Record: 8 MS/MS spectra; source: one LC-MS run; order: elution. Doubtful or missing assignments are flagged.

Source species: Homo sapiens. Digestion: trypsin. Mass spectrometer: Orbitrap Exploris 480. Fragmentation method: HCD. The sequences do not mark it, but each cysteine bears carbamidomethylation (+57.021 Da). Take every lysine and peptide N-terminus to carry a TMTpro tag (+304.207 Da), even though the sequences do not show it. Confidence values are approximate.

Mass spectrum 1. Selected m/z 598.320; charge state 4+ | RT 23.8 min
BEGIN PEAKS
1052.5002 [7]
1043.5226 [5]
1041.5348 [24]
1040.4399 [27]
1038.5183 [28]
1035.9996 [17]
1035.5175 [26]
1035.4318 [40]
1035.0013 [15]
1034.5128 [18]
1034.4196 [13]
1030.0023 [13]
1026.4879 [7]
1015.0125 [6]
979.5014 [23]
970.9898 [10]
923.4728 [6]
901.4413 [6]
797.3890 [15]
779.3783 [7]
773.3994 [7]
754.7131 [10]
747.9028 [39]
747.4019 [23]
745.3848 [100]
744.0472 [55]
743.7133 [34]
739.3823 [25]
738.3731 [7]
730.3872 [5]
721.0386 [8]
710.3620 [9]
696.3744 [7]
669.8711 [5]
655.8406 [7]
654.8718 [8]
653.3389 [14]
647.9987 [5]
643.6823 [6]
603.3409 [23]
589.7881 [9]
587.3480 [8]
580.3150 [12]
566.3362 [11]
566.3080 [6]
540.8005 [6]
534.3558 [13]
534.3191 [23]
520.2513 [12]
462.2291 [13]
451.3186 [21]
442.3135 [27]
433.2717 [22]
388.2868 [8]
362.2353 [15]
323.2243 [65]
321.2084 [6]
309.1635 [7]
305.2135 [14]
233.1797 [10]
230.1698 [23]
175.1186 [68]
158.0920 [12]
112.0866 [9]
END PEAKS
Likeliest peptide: GAP(+15.99)GPQGPRGDKGETGER (very weak)
Neutral mass: 2389.251 Da
Assigned peaks: 175.1186 = y1; 462.2291 = y4; 540.8005 = y7^2+; 979.5014 = y16^2+; 653.3389 = y16^3+; 1015.0125 = y17^2+; 362.2353 = b1; 433.2717 = b2; 603.3409 = b4; 655.8406 = b11^2+; 643.6823 = b14^3+; 696.3744 = b16^3+; 739.3823 = b17^3+; 158.0920 = y1-NH3; 773.3994 = y12-NH3^2+; 970.9898 = y16-NH3^2+; 112.0866 = imm(R-NH3); 305.2135 = cleaved tag

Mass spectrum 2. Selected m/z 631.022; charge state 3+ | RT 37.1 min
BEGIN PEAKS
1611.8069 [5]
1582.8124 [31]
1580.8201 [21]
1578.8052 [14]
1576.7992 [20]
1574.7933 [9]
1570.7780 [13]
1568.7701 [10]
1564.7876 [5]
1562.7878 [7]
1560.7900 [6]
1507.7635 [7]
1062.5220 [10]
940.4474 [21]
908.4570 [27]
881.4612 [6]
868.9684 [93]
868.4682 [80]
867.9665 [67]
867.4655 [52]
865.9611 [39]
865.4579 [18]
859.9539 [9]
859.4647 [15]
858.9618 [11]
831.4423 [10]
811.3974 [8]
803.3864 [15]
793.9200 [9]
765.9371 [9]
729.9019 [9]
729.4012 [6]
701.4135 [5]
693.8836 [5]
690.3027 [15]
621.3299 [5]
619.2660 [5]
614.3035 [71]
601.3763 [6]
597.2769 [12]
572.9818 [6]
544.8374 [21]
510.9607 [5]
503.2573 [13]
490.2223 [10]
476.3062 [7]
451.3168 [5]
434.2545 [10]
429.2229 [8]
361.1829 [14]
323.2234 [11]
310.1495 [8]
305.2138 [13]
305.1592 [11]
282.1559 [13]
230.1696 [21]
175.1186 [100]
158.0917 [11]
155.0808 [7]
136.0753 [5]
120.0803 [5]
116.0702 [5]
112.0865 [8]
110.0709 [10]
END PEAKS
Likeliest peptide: unknown
Neutral mass: 1890.044 Da

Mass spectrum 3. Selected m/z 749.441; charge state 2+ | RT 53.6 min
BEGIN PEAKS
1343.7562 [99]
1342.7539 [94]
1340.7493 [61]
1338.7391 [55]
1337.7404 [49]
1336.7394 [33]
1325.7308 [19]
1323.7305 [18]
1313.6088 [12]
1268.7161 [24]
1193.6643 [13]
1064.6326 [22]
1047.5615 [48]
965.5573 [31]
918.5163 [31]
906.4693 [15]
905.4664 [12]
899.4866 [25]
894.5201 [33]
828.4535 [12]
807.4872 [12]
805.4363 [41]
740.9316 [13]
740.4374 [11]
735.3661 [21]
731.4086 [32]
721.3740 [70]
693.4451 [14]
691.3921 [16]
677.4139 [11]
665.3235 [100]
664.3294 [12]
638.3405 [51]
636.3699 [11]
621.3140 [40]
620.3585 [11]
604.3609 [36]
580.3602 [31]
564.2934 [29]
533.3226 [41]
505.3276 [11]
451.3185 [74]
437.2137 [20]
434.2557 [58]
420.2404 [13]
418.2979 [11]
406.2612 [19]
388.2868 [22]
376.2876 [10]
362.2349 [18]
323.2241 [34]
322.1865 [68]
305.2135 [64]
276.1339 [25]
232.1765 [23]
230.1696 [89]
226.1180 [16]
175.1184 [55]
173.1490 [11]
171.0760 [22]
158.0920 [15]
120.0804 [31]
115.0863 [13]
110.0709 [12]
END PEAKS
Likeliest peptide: Q(+0.98)VASNLEK (very strong)
Protein: Myosin-10 (MYH10, P35580)
Neutral mass: 1496.867 Da
Assigned peaks: 451.3185 = y1; 580.3602 = y2; 693.4451 = y3; 807.4872 = y4; 894.5201 = y5; 965.5573 = y6; 1064.6326 = y7; 434.2557 = b1; 533.3226 = b2; 604.3609 = b3; 691.3921 = b4; 805.4363 = b5; 918.5163 = b6; 1047.5615 = b7; 406.2612 = a1; 505.3276 = a2; 740.4374 = parent-H2O^2+; 740.9316 = parent-NH3^2+; 305.2135 = cleaved tag

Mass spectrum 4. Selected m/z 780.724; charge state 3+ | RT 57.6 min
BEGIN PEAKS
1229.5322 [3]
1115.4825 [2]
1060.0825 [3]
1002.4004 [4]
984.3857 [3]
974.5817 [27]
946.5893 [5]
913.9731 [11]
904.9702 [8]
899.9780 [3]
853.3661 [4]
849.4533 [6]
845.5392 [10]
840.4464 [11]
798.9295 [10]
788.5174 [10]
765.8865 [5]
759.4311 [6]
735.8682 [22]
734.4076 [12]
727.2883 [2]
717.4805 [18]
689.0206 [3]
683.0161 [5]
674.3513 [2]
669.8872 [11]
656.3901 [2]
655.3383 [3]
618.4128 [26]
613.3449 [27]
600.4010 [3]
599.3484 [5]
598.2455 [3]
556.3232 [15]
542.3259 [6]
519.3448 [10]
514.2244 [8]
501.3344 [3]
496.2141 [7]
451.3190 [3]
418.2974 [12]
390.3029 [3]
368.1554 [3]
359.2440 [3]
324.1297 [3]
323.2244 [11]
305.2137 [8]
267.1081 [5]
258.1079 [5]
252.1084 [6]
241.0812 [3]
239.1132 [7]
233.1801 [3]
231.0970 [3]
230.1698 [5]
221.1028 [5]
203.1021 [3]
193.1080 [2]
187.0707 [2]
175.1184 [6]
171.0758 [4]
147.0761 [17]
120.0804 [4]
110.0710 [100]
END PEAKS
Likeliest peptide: ITVVAGEHNIEETEHTEQ (very strong)
Protein: Coagulation factor IX (F9, P00740)
Neutral mass: 2339.150 Da
Assigned peaks: 147.0761 = y1; 514.2244 = y4; 1002.4004 = y8; 1115.4825 = y9; 1229.5322 = y10; 418.2974 = b1; 519.3448 = b2; 618.4128 = b3; 717.4805 = b4; 788.5174 = b5; 845.5392 = b6; 974.5817 = b7; 556.3232 = b8^2+; 613.3449 = b9^2+; 669.8872 = b10^2+; 734.4076 = b11^2+; 798.9295 = b12^2+; 849.4533 = b13^2+; 913.9731 = b14^2+; 258.1079 = y2-H2O; 496.2141 = y4-H2O; 727.2883 = y6-NH3; 984.3857 = y8-H2O; 853.3661 = y15-NH3^2+; 501.3344 = b2-H2O; 600.4010 = b3-H2O; 840.4464 = b13-H2O^2+; 904.9702 = b14-H2O^2+; 390.3029 = a1; 946.5893 = a7; 187.0707 = internal-GE; 203.1021 = internal-ET-CO; 221.1028 = internal-HT-H2O; 231.0970 = internal-ET; 239.1132 = internal-HT; 252.1084 = internal-HN; 267.1081 = internal-EH; 324.1297 = internal-GEH; 368.1554 = internal-TEH; 110.0710 = imm(H); 305.2137 = cleaved tag

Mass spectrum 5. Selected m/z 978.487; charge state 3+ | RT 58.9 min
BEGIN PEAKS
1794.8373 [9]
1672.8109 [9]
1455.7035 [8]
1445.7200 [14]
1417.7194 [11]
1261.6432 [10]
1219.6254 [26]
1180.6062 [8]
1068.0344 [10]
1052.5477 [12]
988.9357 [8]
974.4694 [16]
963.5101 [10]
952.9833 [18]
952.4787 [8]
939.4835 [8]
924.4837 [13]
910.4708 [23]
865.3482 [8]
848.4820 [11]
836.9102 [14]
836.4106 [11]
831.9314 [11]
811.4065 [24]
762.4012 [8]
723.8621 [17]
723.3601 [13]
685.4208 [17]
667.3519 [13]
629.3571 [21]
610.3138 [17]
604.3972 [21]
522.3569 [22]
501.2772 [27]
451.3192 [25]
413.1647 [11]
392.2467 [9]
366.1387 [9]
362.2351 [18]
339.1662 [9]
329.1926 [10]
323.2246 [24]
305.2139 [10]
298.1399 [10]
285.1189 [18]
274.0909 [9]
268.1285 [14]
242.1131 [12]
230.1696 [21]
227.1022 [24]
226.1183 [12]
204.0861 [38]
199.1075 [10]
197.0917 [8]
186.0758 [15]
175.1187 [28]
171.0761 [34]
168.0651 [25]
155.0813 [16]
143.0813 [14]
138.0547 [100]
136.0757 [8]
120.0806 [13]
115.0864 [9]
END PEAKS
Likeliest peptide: DRVAGESAEPEPEPEADYYAK as its M+2 isotope (strong)
Protein: Transforming growth factor beta-1 proprotein (TGFB1, P01137)
Neutral mass: 2932.439 Da (M+2 peak)
Assigned peaks: 451.3192 = y1; 522.3569 = y2; 685.4208 = y3; 848.4820 = y4; 963.5101 = y5; 1219.6254 = b9; 610.3138 = b9^2+; 1445.7200 = b11; 723.3601 = b11^2+; 836.4106 = b13^2+; 392.2467 = a1; 1417.7194 = a11; 298.1399 = internal-AEP; 413.1647 = internal-PEAD; 136.0757 = imm(Y); 305.2139 = cleaved tag; 723.8621 = b11^2+ 13C; 836.9102 = b13^2+ 13C

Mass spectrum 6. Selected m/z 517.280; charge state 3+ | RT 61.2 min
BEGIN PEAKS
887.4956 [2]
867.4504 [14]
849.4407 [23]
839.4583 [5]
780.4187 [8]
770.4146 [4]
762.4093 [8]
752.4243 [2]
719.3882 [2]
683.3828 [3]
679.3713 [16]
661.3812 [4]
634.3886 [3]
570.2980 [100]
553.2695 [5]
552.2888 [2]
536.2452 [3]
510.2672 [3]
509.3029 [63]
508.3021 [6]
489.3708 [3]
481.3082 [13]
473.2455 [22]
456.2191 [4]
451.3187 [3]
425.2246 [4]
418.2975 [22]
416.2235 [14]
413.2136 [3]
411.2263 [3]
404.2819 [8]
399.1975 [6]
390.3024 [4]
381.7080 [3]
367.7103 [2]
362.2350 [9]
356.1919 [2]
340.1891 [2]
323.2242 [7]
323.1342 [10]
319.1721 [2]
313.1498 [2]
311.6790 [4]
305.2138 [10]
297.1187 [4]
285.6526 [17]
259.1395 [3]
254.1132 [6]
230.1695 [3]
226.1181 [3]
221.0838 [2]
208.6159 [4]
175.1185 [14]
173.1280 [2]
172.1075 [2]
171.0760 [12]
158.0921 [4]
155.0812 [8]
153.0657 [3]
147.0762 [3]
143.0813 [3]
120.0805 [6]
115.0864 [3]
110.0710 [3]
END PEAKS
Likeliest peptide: GFP(+15.99)GTSLPGPSGR (moderate)
Neutral mass: 1548.818 Da
Assigned peaks: 175.1185 = y1; 319.1721 = y3; 416.2235 = y4; 208.6159 = y4^2+; 473.2455 = y5; 570.2980 = y6; 285.6526 = y6^2+; 683.3828 = y7; 770.4146 = y8; 362.2350 = b1; 509.3029 = b2; 679.3713 = b4; 780.4187 = b5; 867.4504 = b6; 158.0921 = y1-NH3; 399.1975 = y4-NH3; 456.2191 = y5-NH3; 552.2888 = y6-H2O; 553.2695 = y6-NH3; 762.4093 = b5-H2O; 849.4407 = b6-H2O; 481.3082 = a2; 752.4243 = a5; 839.4583 = a6; 143.0813 = internal-P(+15.99)G-CO; 155.0812 = internal-PG; 171.0760 = internal-P(+15.99)G; 120.0805 = imm(F); 305.2138 = cleaved tag

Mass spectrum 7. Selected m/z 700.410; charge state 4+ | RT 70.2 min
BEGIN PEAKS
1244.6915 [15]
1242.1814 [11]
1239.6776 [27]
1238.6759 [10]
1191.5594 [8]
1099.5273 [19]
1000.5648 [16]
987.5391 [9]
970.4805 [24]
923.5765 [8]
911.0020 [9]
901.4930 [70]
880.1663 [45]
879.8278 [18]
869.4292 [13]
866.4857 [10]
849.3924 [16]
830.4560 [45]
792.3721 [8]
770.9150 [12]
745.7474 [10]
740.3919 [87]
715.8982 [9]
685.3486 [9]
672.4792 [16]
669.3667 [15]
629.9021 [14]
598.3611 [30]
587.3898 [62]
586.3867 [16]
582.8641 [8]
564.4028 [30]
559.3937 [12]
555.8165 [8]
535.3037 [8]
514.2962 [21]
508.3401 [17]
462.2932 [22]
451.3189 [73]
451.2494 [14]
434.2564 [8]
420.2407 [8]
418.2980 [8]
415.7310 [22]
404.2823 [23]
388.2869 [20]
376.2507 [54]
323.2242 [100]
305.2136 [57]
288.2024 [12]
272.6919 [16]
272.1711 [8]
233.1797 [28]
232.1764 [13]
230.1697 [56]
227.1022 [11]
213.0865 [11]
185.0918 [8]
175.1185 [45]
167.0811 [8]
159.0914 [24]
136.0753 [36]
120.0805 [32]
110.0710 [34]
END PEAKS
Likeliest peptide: AKDQLTCN(+0.98)KFDLK (strong)
Protein: Complement C3 (C3, P01024)
Neutral mass: 2797.611 Da
Assigned peaks: 451.3189 = y1; 564.4028 = y2; 629.9021 = y5^2+; 376.2507 = b1; 923.5765 = b3; 462.2932 = b3^2+; 582.8641 = b5^2+; 770.9150 = b8^2+; 745.7474 = b11^3+; 120.0805 = imm(F); 305.2136 = cleaved tag

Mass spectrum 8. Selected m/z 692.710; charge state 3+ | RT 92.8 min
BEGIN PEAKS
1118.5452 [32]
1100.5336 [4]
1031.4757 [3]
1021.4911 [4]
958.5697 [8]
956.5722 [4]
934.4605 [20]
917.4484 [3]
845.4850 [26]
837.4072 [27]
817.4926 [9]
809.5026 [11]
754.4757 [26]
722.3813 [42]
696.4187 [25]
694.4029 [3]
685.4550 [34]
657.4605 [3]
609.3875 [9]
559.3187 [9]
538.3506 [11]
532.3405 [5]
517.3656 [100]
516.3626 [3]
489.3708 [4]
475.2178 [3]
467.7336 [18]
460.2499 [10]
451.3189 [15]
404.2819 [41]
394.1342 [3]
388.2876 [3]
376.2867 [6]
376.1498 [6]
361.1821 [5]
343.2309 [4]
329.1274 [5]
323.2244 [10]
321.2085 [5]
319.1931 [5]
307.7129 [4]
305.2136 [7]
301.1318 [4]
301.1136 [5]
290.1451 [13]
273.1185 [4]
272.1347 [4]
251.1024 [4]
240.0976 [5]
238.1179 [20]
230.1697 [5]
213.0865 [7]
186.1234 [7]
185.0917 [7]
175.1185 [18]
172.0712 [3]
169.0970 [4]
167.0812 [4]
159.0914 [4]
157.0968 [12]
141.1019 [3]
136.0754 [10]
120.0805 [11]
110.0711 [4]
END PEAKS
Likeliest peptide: VIPACLPSPN(+0.98)YVVADR (very strong)
Protein: Plasminogen (PLG, P00747)
Neutral mass: 2075.108 Da
Assigned peaks: 175.1185 = y1; 290.1451 = y2; 361.1821 = y3; 460.2499 = y4; 559.3187 = y5; 722.3813 = y6; 837.4072 = y7; 934.4605 = y8; 467.7336 = y8^2+; 1021.4911 = y9; 1118.5452 = y10; 404.2819 = b1; 517.3656 = b2; 685.4550 = b4; 845.4850 = b5; 958.5697 = b6; 272.1347 = y2-H2O; 273.1185 = y2-NH3; 1100.5336 = y10-H2O; 376.2867 = a1; 489.3708 = a2; 657.4605 = a4; 817.4926 = a5; 141.1019 = internal-PA-CO; 157.0968 = internal-PS-CO; 167.0812 = internal-PS-H2O; 169.0970 = internal-PA; 185.0917 = internal-PS; 213.0865 = internal-PN(+0.98); 329.1274 = internal-PAC; 376.1498 = internal-PN(+0.98)Y; 475.2178 = internal-PN(+0.98)YV; 136.0754 = imm(Y); 305.2136 = cleaved tag